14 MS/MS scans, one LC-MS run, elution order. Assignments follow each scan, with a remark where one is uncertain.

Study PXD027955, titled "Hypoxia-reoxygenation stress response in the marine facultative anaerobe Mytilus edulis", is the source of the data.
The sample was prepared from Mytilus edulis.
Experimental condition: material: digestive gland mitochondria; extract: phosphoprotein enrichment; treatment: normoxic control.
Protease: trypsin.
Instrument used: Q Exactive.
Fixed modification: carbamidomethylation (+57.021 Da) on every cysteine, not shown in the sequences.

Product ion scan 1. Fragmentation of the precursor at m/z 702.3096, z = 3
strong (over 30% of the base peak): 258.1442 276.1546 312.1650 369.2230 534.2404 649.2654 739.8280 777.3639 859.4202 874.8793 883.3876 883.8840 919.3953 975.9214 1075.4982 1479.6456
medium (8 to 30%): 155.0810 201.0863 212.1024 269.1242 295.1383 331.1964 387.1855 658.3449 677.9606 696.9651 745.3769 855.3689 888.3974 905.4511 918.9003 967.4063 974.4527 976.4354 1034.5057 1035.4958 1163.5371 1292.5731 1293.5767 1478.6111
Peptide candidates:
#1 GPNAGTEGEEEEKKDEEEK: 99%
Modified residues: none
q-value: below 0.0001
Neutral mass: 2103.907 Da
Order taken from the database: G1-P2, G5-E7, G8-E9, E18-K19
Ions assigned:
155.0810 b2
212.1024 internal-PN
258.1442 y2-18
269.1242 b3
276.1546 y2
387.1855 y3-18
534.2404 y4
649.2654 y5
739.8280 y12(2+)
777.3639 y6
874.8793 y15-17(2+)
883.3876 y15(2+)
883.8840 y15(2+) M+1
905.4511 y7
918.9003 y16(2+)
967.4063 y17-17(2+)
975.9214 y17(2+)
1034.5057 y8
1163.5371 y9
1292.5731 y10
1293.5767 y10 M+1
Probable second peptide in the scan: AEETDNSSTTPPR (2+, m/z 702.81): b2 201.0863, y3 369.2230, y7 745.3769, y8 859.4202, y9 974.4527, y10 1075.4982

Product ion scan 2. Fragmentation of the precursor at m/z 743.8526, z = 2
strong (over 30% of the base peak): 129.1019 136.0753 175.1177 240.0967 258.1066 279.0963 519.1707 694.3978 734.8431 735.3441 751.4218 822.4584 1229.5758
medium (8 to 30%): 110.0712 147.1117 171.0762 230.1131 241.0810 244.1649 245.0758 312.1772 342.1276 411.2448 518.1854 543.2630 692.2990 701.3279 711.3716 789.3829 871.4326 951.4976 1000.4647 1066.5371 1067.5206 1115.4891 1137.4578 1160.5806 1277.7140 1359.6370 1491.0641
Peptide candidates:
#1 QEYDEAGPSVVHR: 99%
Modified residues: none
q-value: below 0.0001
Neutral mass: 1485.691 Da
Order taken from the database: Q1-E2, P8-V10
Ions assigned:
110.0712 immonium H
136.0753 immonium Y
175.1177 y1
230.1131 a2
240.0967 b2-18
241.0810 b2-17
245.0758 internal-DE
258.1066 b2
279.0963 internal-YD
312.1772 y2
411.2448 y3
518.1854 b4-18
519.1707 b4-17
694.3978 y6
734.8431 precursor-18(2+)
735.3441 precursor-17(2+)
751.4218 y7
822.4584 y8
951.4976 y9
1066.5371 y10
1229.5758 y11

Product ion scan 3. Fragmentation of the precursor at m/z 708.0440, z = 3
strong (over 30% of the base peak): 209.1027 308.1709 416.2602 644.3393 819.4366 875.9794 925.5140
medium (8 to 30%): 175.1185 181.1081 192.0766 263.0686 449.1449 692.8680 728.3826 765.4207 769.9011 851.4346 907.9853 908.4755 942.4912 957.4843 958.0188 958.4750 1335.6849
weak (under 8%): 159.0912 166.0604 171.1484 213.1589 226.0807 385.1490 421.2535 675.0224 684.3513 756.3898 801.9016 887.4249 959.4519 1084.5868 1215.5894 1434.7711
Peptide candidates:
#1 AHVIVM[Oxidation]AATNRPNSIDGALR: 90%
Modified residues: oxidation on M6
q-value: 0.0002
Neutral mass: 2121.110 Da
Order taken from the database: A1-H2, A8-R11, P12-D16, G17-L19
Ions assigned:
175.1185 y1
181.1081 a2
209.1027 b2
213.1589 internal-VI
308.1709 b3
416.2602 y4
421.2535 b4
684.3513 y13-17(2+)
692.8680 y13(2+)
728.3826 y14(2+)
769.9011 y15-64(2+)
801.9016 y15(2+)
819.4366 y16-64(2+)
851.4346 y16(2+)
875.9794 y17-64(2+)
907.9853 y17(2+)
942.4912 y9

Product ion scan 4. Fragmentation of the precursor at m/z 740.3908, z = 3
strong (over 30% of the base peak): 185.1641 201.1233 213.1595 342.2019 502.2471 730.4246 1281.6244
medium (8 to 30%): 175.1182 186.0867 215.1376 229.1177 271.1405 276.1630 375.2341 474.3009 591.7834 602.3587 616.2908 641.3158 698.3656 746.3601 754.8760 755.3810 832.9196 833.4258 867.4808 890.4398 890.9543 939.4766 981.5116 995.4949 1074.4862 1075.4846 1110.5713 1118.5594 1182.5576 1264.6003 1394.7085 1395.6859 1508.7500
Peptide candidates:
#1 IVEVNGVNIGNENHQQVVTR: 99%
Modified residues: none
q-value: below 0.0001
Neutral mass: 2218.151 Da
Order taken from the database: I1-V2, V4-N5, G6-V7, G10-N11
Ions assigned:
175.1182 y1
185.1641 a2
201.1233 internal-VT
213.1595 b2
229.1177 internal-VE
271.1405 internal-VNG
276.1630 y2
342.2019 b3
375.2341 y3
474.3009 y4
602.3587 y5
641.3158 y11(2+)
730.4246 y6
746.3601 y13-17(2+)
754.8760 y13(2+)
832.9196 y15(2+)
833.4258 y15(2+) M+1
867.4808 y7
939.4766 y17(2+)
981.5116 y8
995.4949 y18-17(2+)
1110.5713 y9
1264.6003 y11-17
1281.6244 y11
1394.7085 y12
1508.7500 y13

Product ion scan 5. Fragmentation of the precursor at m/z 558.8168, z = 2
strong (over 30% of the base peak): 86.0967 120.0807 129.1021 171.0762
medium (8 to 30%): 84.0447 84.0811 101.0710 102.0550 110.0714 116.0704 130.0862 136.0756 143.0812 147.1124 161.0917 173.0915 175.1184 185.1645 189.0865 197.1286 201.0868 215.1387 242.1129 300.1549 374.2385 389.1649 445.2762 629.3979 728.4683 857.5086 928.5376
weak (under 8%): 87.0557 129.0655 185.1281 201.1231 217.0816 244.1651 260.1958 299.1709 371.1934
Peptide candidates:
#1 STAEVALANLK: 99%
Modified residues: none
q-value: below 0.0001
Neutral mass: 1115.619 Da
Order taken from the database: S1-T2, A6-L7
Ions assigned:
84.0447 immonium E-18
84.0811 immonium K-17
86.0967 immonium L/I
87.0557 immonium N
102.0550 immonium E
129.1021 y1-18
130.0862 y1-17
147.1124 y1
161.0917 a2
171.0762 b2-18
173.0915 internal-TA
185.1281 internal-AL
189.0865 b2
201.0868 internal-AE
242.1129 b3-18
260.1958 y2
299.1709 internal-LAN
300.1549 internal-AEV
371.1934 internal-AEVA
374.2385 y3
389.1649 b4
445.2762 y4
629.3979 y6
728.4683 y7
857.5086 y8
928.5376 y9

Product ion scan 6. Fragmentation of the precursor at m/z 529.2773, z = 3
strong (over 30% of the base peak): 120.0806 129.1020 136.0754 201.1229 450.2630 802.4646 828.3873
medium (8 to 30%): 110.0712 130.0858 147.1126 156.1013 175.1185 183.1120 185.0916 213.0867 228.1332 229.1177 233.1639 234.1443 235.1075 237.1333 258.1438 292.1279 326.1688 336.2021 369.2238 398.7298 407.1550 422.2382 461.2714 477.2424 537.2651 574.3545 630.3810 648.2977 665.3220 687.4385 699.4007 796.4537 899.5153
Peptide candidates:
#1 VHVTQEDFELAVAK: 65%
#2 anything else: 35%
Neutral mass: 1584.810 Da
Ions assigned:
110.0712 immonium H
120.0806 immonium F
129.1020 y1-18
130.0858 y1-17
147.1126 y1
201.1229 y2-17
237.1333 b2
336.2021 b3
630.3810 y6

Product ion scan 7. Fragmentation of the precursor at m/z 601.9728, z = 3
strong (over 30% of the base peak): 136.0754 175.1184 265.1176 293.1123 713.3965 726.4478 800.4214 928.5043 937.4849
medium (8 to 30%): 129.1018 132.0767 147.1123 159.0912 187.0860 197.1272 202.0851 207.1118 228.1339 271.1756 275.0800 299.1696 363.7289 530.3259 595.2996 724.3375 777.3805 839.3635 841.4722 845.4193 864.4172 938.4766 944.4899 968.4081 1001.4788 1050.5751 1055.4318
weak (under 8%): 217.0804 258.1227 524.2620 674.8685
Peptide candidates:
#1 YEVGAAVLHSPLTSGM[Oxidation]R: 90%
Modified residues: oxidation on M16
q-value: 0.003
Neutral mass: 1802.897 Da
Order taken from the database: Y1-E2, V3-L8, S10-M16
Ions assigned:
136.0754 immonium Y
175.1184 y1
228.1339 internal-VGA
265.1176 a2
293.1123 b2
299.1696 internal-VGAA
800.4214 y8-64
864.4172 y8
937.4849 y9-64
1001.4788 y9

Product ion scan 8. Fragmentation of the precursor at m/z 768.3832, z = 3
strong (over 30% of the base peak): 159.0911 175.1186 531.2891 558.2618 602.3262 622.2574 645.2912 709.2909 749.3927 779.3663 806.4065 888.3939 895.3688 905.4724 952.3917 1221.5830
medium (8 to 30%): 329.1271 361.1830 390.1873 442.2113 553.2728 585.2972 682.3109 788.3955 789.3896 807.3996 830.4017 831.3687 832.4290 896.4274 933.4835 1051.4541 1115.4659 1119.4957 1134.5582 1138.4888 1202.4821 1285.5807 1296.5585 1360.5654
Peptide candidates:
#1 KDLYANTVLSGGSTM[Oxidation]FAGIADR: 90%
Modified residues: oxidation on M15
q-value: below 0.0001
Neutral mass: 2302.128 Da
Order taken from the database: K1-T7, S10-T14, G18-I19, A20-D21
Ions assigned:
175.1186 y1
361.1830 y3
531.2891 y5
585.2972 y6-17
602.3262 y6
749.3927 y7
788.3955 b7-18
806.4065 b7
832.4290 y8-64
896.4274 y8
905.4724 b8
933.4835 y9-64
1134.5582 y12-64
1221.5830 y13-64
1285.5807 y13

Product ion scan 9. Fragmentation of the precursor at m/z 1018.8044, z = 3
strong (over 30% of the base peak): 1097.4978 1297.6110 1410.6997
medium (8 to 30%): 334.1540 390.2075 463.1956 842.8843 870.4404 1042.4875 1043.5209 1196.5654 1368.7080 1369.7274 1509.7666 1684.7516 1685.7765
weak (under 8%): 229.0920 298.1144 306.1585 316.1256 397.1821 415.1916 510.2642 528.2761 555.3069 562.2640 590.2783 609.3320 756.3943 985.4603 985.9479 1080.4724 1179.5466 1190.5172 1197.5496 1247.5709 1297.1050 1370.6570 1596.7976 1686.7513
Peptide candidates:
#1 FWEVISGEHGIDPTGSYHGDNPNQLER: 90%
Modified residues: none
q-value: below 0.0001
Neutral mass: 3053.391 Da
Order taken from the database: F1-W2, S6-D12, P13-Y17, P22-R27
Ions assigned:
306.1585 a2
334.1540 b2
463.1956 b3
528.2761 y4-17
562.2640 b4
590.2783 y10(2+)
756.3943 y6
842.8843 y15(2+)
870.4404 y7
985.4603 y8
1042.4875 y9
1179.5466 y10
1190.5172 y22(2+)
1684.7516 y15
Probable second peptide in the scan: LVNNSVITVPAYFNDSQR (2+, m/z 1019.02): y3 390.2075, y9 1097.4978, y10 1196.5654, y11 1297.6110, y12 1410.6997, y13 1509.7666, y14 1596.7976

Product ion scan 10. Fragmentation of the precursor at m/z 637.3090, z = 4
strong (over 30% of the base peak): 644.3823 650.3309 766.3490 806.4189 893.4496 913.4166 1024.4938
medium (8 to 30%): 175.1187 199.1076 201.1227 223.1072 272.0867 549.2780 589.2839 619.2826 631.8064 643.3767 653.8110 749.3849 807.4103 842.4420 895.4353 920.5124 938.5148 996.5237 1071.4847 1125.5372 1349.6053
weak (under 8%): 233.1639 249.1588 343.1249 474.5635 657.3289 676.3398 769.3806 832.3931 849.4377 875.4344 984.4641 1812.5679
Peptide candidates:
#1 TPSYGDLNHLVSHTMSGVTTCLR: 99%
Modified residues: only the fixed ones
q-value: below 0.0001
Neutral mass: 2545.207 Da
Order taken from the database: T1-P2, S3-V11, T20-L22
Ions assigned:
175.1187 y1
199.1076 b2
201.1227 internal-VT
474.5635 b13(3+)
549.2780 y4
631.8064 y11(2+)
650.3309 y5
749.3849 y6
806.4189 y7
875.4344 y8-18
893.4496 y8
1024.4938 y9
1125.5372 y10
1349.6053 y12

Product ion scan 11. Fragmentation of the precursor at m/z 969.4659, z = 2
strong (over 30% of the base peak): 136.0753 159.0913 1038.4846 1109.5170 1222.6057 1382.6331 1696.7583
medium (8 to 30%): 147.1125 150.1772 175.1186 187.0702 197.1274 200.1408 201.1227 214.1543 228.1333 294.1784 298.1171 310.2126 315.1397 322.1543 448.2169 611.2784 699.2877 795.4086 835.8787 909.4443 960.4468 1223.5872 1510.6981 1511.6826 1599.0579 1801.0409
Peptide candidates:
#1 QIWQCLAENAIYGTDR: 99%
Modified residues: only the fixed ones
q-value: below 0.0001
Neutral mass: 1936.917 Da
Order taken from the database: Q1-I2, A10-I11, G13-D15
Ions assigned:
136.0753 immonium Y
159.0913 immonium W
175.1186 y1
214.1543 a2
448.2169 y4
611.2784 y5
699.2877 b5-17
795.4086 y7
909.4443 y8
960.4468 precursor-18(2+)
1038.4846 y9
1109.5170 y10
1222.6057 y11
1382.6331 y12
1510.6981 y13
1696.7583 y14

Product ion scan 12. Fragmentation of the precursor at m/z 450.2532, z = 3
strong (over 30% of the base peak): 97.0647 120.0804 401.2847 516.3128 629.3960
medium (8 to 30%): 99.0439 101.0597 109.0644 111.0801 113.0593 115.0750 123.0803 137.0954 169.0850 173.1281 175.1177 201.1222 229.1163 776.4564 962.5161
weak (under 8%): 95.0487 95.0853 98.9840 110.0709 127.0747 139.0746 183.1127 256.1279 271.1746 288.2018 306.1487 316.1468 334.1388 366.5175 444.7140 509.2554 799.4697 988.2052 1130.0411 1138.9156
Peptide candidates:
#1 VSSIDAFLDLIR: 99%
Modified residues: none
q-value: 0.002
Neutral mass: 1347.738 Da
Order taken from the database: V1-I4, D5-A6
Ions assigned:
120.0804 immonium F
173.1281 internal-SI-28
175.1177 y1
183.1127 internal-SI-18
201.1222 internal-SI
229.1163 internal-ID
256.1279 b3-18
271.1746 y2-17
288.2018 y2
316.1468 internal-SID
334.1388 internal-DAF
401.2847 y3
516.3128 y4
629.3960 y5
776.4564 y6
962.5161 y8

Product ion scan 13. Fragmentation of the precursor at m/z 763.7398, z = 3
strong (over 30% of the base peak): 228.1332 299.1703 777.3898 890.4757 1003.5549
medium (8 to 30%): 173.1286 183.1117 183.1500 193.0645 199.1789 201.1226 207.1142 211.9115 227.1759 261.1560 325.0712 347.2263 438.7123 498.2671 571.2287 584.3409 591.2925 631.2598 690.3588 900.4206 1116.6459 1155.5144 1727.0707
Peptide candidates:
#1 INAITAAAEASCLILSVDETVK: 90%
Modified residues: only the fixed ones
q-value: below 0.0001
Neutral mass: 2288.198 Da
Order taken from the database: I1-N2, I4-A6, A7-C12, D18-E19, T20-K22
Ions assigned:
173.1286 internal-LS-28
183.1117 internal-LS-18
199.1789 internal-LI-28
201.1226 internal-LS
227.1759 internal-LI
228.1332 b2
299.1703 b3
347.2263 y3
584.3409 b6
591.2925 y5
690.3588 y6
777.3898 y7
890.4757 y8
1003.5549 y9
1116.6459 y10
1155.5144 b12-18

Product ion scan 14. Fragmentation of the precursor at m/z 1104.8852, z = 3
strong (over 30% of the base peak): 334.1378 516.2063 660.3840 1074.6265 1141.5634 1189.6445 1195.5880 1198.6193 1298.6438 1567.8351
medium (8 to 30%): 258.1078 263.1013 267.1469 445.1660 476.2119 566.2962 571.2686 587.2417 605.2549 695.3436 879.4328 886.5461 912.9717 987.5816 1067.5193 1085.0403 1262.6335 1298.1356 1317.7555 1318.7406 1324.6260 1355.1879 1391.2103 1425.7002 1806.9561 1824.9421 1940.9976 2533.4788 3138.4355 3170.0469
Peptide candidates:
#1 EAFDAAIAELDNLDQESYKDSTLIMQLLR: 90%
Modified residues: none
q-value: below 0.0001
Neutral mass: 3311.634 Da
Order taken from the database: E1-D4, E9-L10, D11-D14, Q15-E16, S17-Y18, M25-L28
Ions assigned:
258.1078 internal-QE
263.1013 internal-FD
334.1378 internal-AFD
445.1660 b4-18
516.2063 b5-18
587.2417 b6-18
605.2549 b6
660.3840 y5
886.5461 y7
912.9717 y15(2+)
987.5816 y8
1074.6265 y9
1141.5634 y19(2+)
1189.6445 y10
1262.6335 y21(2+)
1298.1356 y22(2+)
1317.7555 y11
1425.7002 y25(2+)
1567.8351 y13
1806.9561 y15-18
1824.9421 y15
3138.4355 b28